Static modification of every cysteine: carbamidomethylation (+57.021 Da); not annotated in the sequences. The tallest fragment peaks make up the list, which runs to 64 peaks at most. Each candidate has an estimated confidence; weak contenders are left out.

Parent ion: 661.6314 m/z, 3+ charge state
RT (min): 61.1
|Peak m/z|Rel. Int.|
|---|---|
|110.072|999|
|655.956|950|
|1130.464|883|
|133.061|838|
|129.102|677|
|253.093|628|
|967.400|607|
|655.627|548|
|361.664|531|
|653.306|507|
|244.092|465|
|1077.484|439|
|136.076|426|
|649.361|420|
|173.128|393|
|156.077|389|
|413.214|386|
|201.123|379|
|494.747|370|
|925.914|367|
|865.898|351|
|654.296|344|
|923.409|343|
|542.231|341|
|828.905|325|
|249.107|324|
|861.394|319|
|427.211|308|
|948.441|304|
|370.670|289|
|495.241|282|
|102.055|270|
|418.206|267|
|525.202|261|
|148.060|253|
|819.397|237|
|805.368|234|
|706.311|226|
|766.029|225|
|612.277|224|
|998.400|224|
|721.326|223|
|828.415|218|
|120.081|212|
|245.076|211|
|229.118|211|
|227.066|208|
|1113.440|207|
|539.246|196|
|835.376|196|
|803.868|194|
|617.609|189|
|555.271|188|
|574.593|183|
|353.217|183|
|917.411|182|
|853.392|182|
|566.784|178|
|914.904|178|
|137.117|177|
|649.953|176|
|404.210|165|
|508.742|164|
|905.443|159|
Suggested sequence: HN[+0.9840]GTGGKSIYGEKFEDEN [almost certain]
Mods: deamidation on N2 | Precursor mass error: +3.5 ppm | Matched intensity: 56% | Measured neutral mass: 1981.872 Da
Interpreted peaks:
102.055	imm(E)
110.072	imm(H)
120.081	imm(F)
133.061	y1
136.076	imm(Y)
173.128	int. SI-28
201.123	int. SI
244.092	y2-18
245.076	y2-17
253.093	b2
361.664	b8-18^2
370.670	b8^2
418.206	b9-18^2
427.211	b9^2
508.742	b10^2
525.202	b6
653.306	b7
655.627	precursor-18^3
655.956	precursor-17^3
721.326	y12-17^2
861.394	b16^2
865.898	y16^2
914.904	y17-17^2
923.409	y17^2
925.914	b17^2
967.400	y8
1113.440	y9-17
1130.464	y9

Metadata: The sample under study is from Homo sapiens. The sample: material: prostate tissue, FFPE radical prostatectomy; extract: whole cell protein extract, FASP digest; method: super-SILAC spike-in, SAX fractionation, Q Exactive. These are HCD spectra.